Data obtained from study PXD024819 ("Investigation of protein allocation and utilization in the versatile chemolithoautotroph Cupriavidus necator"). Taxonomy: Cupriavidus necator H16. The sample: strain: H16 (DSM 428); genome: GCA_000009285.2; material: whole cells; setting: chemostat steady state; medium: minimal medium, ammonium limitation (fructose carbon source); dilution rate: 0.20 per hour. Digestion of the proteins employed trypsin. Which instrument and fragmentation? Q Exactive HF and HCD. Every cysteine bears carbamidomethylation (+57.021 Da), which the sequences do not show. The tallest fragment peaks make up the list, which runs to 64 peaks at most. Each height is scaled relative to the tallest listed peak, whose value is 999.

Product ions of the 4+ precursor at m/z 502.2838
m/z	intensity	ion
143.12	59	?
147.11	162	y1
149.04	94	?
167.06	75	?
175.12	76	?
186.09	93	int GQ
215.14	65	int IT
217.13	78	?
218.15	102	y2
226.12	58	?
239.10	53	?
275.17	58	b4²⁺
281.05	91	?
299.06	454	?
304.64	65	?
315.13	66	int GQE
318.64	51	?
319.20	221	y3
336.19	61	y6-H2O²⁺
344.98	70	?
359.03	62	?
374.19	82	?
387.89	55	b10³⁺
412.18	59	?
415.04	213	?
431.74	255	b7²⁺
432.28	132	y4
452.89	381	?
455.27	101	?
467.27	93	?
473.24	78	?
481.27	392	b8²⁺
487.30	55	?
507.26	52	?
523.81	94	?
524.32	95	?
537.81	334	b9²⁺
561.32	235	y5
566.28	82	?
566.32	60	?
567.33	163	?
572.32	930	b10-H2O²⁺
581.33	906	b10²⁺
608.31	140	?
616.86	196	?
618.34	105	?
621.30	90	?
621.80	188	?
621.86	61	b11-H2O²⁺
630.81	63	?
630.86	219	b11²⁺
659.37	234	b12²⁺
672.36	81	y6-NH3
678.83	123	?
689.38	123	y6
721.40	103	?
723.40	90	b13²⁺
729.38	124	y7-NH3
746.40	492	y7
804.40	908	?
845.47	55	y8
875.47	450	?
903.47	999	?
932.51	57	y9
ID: RVRHPSEVLSVGQEITAK, very high
Modified residues: none
Formula: C86H148N28O27
Calculated monoisotopic mass: 2005.1069 Da
Error: -0.4 ppm
Matched intensity: 47%
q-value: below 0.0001
Protein match: 30S ribosomal protein S1 (rpsA, Q0KDH6)
Position in protein: 232-249
Species: Cupriavidus necator
Measured neutral mass: 2005.106 Da
Residues whose order the peaks leave open: R1-H4, P5-E7